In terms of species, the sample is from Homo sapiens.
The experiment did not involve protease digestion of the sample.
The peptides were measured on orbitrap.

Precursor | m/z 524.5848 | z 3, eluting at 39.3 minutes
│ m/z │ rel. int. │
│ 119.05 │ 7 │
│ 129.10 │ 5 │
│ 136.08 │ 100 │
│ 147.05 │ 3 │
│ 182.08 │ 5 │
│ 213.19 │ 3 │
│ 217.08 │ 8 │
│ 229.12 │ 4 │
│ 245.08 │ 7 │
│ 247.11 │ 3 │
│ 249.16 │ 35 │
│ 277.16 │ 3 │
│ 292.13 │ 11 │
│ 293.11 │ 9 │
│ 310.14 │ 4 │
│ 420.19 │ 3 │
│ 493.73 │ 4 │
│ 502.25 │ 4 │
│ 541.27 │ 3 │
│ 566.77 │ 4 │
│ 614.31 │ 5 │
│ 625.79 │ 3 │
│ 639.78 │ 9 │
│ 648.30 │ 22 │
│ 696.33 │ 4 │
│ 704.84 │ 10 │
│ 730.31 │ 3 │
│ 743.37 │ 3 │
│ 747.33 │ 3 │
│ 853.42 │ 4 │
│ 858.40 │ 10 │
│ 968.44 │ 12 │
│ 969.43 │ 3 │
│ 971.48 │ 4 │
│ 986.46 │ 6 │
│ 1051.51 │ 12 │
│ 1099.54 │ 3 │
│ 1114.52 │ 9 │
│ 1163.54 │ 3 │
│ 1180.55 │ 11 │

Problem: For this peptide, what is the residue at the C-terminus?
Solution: Y, tyrosine.

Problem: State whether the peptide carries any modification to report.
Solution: Nope.

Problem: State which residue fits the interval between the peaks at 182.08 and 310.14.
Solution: Gap 128.06: glutamine (Q), residue mass 128.06.

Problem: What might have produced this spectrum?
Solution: YLDEAEREKQQY [high]

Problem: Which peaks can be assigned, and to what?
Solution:
136.08	Imm-Y
182.08	y1
217.08	DE-CO internal
229.12	LD internal
245.08	DE internal
249.16	a2
277.16	b2
292.13	y2-H2O
293.11	y2-NH3
310.14	y2
420.19	y3-H2O
639.78	y10-NH3^2
648.30	y10^2
696.33	y11-NH3^2
704.84	y11^2
1051.51	y8
1163.54	y9-NH3
1180.55	y9

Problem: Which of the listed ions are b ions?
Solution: b2.

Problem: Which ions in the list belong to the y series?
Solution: y1, y2, y8, y9, y10 and y11.

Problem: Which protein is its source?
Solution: SWI/SNF-related matrix-associated actin-dependent regulator of chromatin subfamily E member 1-related (HMG20B, Q9P0W2), residues 119 to 130.

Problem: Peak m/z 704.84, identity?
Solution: Identity of m/z 704.84: y11^2 - the last 11 residues (LDEAEREKQQY), charge 2+.